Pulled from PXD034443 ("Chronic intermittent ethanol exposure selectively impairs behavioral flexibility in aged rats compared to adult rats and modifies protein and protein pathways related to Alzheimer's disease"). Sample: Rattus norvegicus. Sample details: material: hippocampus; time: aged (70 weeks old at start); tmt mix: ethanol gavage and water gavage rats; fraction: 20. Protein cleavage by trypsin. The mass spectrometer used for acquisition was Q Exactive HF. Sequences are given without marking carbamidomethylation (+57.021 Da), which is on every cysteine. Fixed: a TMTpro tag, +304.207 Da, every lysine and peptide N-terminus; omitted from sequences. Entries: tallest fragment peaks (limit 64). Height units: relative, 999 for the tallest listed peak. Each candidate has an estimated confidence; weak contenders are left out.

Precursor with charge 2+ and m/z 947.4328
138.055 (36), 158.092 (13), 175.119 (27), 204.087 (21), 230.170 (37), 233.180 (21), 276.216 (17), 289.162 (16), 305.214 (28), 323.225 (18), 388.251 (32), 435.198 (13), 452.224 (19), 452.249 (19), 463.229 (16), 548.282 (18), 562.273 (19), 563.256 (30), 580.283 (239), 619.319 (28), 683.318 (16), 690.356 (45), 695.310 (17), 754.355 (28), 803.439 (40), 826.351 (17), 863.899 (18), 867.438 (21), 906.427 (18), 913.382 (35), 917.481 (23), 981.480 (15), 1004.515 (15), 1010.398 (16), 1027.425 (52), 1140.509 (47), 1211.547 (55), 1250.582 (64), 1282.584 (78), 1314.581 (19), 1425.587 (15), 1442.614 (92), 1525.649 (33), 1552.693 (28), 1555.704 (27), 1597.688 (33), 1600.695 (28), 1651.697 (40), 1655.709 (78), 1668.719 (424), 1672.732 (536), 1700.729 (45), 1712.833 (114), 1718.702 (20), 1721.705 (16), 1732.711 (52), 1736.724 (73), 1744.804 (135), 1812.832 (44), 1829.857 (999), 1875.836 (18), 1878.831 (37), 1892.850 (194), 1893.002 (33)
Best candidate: M[+15.9949]CAALNSMDQYGGR
Match confidence: 0.99
Mods: oxidation on M1; Theoretical neutral mass: 1892.8504 Da; Error: +0.4 ppm; Bond coverage: 12 of 13; Protein match: Protein bassoon (Bsn, O88778); Protein positions: 2094-2107; Observed mass: 1892.851 Da
Annotation: 158.092 (y1-NH3), 175.119 (y1), 289.162 (y3), 305.214 (intact tag), 435.198 (y4-NH3), 452.224 (y4), 452.249 (b1), 548.282 (b2-CH4SO), 563.256 (y5-NH3), 580.283 (y5), 619.319 (b3-CH4SO), 683.318 (b3), 690.356 (b4-CH4SO), 695.310 (y6), 754.355 (b4), 803.439 (b5-CH4SO), 826.351 (y7), 867.438 (b5), 913.382 (y8), 917.481 (b6-CH4SO), 981.480 (b6), 1004.515 (b7-CH4SO), 1010.398 (y9-NH3), 1027.425 (y9), 1140.509 (y10), 1211.547 (y11), 1250.582 (b9-CH4SO), 1282.584 (y12), 1314.581 (b9)